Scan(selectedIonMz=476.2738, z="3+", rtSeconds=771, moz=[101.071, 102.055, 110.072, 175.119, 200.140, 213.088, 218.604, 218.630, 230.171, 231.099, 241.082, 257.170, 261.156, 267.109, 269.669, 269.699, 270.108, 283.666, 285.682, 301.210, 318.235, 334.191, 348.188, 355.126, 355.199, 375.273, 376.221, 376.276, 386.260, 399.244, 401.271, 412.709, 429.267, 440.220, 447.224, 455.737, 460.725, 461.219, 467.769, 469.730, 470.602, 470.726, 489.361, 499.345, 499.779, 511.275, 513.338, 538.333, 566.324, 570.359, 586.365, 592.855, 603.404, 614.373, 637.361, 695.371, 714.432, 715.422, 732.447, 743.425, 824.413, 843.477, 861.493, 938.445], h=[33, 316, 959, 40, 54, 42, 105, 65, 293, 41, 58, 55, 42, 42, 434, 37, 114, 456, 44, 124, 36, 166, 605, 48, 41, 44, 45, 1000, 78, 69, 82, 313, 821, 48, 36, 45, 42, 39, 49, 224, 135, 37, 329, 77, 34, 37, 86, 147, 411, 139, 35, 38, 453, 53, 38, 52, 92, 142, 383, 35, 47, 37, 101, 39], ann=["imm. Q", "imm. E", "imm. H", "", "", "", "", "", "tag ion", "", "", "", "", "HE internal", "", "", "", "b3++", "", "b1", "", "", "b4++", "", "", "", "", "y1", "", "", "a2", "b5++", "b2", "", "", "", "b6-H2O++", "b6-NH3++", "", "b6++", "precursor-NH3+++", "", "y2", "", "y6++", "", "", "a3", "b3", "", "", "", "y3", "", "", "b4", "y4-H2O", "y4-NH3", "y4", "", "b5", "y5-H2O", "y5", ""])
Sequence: (tmt)-AQHEENIK(tmt) - 0.99
PTMs: a TMT 6/10/11-plex tag on the N-terminus and a TMT 6/10/11-plex tag on K8 | Molecular formula: C56[13C]8H105N15[15N]2O19 | Monoisotopic mass: 1425.7982 Da | Error: +1.0 ppm | Explained intensity: 76% | Backbone bonds with an ion: 7 of 7 | Observed mass: 1425.800 Da

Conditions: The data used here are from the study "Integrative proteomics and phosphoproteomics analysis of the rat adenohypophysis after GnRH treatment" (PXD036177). Organism of origin: Rattus norvegicus. Recorded for this sample: material: adenohypophysis; multiplexed conditions: negative control and GnRH (gonadorelin) treated. Digested with trypsin. Acquisition details: instrument Q Exactive HF, fragmentation HCD.